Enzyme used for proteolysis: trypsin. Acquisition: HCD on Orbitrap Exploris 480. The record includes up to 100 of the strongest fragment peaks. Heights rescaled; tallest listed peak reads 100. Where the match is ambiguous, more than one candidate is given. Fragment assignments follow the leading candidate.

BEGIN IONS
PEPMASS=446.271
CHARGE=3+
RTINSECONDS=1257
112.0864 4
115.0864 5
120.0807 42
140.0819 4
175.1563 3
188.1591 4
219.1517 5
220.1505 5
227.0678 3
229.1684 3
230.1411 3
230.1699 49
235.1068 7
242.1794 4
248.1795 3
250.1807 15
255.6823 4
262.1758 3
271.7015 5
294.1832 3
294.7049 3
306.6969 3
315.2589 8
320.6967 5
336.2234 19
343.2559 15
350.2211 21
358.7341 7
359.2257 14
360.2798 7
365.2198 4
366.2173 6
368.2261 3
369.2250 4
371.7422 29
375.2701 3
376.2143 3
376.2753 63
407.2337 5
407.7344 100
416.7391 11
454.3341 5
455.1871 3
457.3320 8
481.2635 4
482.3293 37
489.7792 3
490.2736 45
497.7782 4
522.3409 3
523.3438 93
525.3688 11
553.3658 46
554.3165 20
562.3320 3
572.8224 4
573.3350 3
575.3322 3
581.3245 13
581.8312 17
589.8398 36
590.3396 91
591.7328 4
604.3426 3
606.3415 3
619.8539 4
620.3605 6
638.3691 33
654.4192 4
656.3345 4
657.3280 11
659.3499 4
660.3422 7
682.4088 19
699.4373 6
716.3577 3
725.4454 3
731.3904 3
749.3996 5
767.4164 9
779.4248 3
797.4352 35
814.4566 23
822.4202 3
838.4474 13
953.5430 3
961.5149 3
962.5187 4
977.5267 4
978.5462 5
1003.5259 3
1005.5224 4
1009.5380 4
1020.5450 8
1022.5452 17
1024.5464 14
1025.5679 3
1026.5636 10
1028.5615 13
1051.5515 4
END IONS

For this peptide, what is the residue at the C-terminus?
Residue: lysine (K).

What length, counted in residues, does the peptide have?
Residues: 7.

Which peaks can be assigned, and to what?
[(112.0864, "Imm-R-17"), (120.0807, "Imm-F"), (230.1699, "intact tag"), (250.1807, "b2^2+"), (262.1758, "y2^2+"), (315.2589, "a1"), (343.2559, "b1"), (350.2211, "b4^2+"), (376.2753, "y1"), (407.7344, "b5^2+"), (481.2635, "b6^2+"), (482.3293, "b2-17"), (497.7782, "y6^2+"), (523.3438, "y2"), (553.3658, "b3-17"), (620.3605, "y3-18"), (638.3691, "y3"), (682.4088, "b4-17"), (699.4373, "b4"), (749.3996, "y4-18"), (767.4164, "y4"), (797.4352, "b5-17"), (814.4566, "b5"), (838.4474, "y5"), (977.5267, "y6-17")]

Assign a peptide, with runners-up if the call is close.
(+229.16)-IRAEDFK(+229.16)
Assignment confidence: confident

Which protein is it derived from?
Opticin (OPTC, Q9UBM4), residues 168 to 174.

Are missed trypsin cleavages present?
1 altogether: after R2.